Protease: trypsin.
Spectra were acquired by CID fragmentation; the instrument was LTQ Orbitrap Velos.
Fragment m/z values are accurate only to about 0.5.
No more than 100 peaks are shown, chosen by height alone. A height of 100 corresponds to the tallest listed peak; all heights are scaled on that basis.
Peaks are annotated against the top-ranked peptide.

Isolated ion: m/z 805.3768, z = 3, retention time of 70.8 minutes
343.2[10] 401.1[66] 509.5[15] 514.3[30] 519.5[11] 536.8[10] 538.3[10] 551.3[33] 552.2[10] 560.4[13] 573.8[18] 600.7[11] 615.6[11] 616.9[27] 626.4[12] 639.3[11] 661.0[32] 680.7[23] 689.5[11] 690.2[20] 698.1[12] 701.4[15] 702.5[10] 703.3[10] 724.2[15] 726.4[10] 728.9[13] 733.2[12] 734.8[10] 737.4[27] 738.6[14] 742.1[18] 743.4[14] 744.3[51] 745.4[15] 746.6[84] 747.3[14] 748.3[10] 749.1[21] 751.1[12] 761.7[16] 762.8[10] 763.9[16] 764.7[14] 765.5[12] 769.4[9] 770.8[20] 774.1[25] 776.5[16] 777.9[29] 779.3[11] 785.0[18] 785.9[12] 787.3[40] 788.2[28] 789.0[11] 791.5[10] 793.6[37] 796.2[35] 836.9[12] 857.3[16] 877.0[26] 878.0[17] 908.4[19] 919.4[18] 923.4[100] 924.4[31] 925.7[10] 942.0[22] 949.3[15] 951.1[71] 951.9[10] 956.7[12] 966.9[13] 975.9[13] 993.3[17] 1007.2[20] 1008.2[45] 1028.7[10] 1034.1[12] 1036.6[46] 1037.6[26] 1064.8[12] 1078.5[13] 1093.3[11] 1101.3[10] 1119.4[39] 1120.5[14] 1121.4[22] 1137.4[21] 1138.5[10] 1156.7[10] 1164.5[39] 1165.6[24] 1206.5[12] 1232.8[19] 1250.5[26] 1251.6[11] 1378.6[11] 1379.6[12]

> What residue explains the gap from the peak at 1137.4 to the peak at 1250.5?
With a residue mass of 113.1, leucine or isoleucine (L/I) matches the gap of 113.1.

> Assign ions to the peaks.
y3 at 401.1, y4 at 514.3, y7 at 923.4, y9 at 1164.5, y10^2+ at 639.3, y14^2+ at 857.3, y18^2+ at 1064.8, y19^2+ at 1121.4, b4 at 343.2, b9 at 949.3, b11 at 1137.4, b12 at 1250.5, b14^2+ at 746.6, b17^2+ at 951.1, b11-18 at 1119.4, y17^2+ or y8 at 1036.6, b13 or y11 at 1378.6, y7 M+1 at 924.4, b11 M+1 at 1138.5, y9 M+1 at 1165.6, b12 M+1 at 1251.6

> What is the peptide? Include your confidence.
TALGNDETM(+15.99)STIQLDFM(+15.99)LPER
Posterior probability: 99%

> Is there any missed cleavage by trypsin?
Zero missed sites.